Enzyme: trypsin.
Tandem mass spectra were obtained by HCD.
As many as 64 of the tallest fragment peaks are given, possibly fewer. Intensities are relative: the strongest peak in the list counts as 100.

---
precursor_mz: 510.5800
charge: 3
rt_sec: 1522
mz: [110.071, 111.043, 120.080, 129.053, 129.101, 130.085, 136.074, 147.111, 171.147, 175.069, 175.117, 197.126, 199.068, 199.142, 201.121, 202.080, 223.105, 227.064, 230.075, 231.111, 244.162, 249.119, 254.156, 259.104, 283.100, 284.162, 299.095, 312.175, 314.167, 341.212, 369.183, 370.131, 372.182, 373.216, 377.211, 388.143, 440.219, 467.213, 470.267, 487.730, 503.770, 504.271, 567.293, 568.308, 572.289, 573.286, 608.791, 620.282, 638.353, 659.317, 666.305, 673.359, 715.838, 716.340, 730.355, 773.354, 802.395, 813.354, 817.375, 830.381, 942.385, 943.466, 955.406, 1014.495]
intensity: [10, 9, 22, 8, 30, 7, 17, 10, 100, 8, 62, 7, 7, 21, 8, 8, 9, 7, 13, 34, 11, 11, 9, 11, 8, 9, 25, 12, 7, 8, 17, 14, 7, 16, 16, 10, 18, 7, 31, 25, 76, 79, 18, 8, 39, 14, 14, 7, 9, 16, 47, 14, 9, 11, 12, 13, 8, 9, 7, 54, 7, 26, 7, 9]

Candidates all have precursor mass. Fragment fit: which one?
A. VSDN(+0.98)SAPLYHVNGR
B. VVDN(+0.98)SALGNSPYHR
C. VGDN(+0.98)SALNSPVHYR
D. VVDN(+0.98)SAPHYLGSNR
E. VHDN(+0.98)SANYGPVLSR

The answer is B. Per candidate, the matched b and y ions number 2 for A, 13 for B, 3 for C, 8 for D and 2 for E.

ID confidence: 99%
Fragment matches: y1+ (175.117), y2+ (312.175), y4+ (572.289), y5+ (659.317), y6+ (773.354), y7+ (830.381), y8+ (943.466), y9+ (1014.495), y11++ (608.791), y12++ (666.305), y13++ (715.838), b2+ (199.142), b3+ (314.167), y7-NH3+ (813.354), a2+ (171.147), int. LGNS (372.182), immonium H (110.071), immonium Y (136.074), y13++ M+1 (716.340)